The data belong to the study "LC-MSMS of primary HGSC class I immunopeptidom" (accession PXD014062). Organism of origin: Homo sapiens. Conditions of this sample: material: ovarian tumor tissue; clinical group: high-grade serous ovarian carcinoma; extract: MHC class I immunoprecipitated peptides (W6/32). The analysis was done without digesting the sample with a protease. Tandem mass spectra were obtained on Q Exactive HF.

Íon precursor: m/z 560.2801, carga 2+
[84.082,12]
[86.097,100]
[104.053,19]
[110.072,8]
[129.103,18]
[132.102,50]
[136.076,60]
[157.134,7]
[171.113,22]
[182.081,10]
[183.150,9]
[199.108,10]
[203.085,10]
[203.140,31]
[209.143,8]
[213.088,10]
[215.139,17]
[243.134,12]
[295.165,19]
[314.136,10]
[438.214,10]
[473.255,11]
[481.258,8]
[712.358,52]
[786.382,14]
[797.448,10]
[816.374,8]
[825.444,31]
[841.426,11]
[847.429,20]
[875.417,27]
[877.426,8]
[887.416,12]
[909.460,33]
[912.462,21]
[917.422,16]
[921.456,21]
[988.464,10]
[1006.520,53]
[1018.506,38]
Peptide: TPDAMKAAMAL (99%)
Molecular formula: C47H82N12O15S2
Precursor mass error: -0.7 ppm
Explained intensity: 41%
Bond coverage: 6 of 10
Stretches of unproven order: A4-A8
Fragment ions: immonium K-NH3 at 84.08 | immonium L/I at 86.10 | immonium M at 104.05 | y1 at 132.10 | a2 at 171.11 | b2 at 199.11 | y2 at 203.14 | b3 at 314.14 | b8 at 786.38 | b9 at 917.42 | y9 at 921.46 | b10 at 988.46 | y10 at 1018.51